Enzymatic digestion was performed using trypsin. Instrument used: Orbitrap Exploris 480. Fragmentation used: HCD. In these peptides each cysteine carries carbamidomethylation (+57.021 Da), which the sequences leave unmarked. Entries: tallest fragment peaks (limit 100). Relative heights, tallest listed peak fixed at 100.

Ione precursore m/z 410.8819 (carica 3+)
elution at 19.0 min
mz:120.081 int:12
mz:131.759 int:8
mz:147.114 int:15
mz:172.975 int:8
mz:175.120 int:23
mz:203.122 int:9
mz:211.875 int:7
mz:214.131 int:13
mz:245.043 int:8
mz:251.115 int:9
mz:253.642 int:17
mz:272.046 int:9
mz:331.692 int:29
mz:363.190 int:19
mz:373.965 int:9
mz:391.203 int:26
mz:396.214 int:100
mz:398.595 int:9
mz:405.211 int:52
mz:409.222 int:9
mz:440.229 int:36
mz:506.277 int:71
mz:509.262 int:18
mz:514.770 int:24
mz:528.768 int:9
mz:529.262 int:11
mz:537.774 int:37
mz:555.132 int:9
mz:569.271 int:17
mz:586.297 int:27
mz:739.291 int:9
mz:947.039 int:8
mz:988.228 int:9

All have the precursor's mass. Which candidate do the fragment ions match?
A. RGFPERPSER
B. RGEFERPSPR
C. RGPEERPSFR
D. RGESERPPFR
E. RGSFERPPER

Option C. Ion types: b and y; matched: 5 for A, 5 for B, 13 for C, 5 for D and 5 for E.

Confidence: 99%
Matched peaks: 120.081 = immonium F; 175.120 = y1; 214.131 = b2; 253.642 = y4(2+); 331.692 = y5(2+); 363.190 = b6(2+); 396.214 = y6(2+); 405.211 = precursor-17(3+); 409.222 = y3; 440.229 = b4; 506.277 = y4; 509.262 = y8(2+); 528.768 = b9(2+); 529.262 = y9-17(2+); 537.774 = y9(2+); 569.271 = b5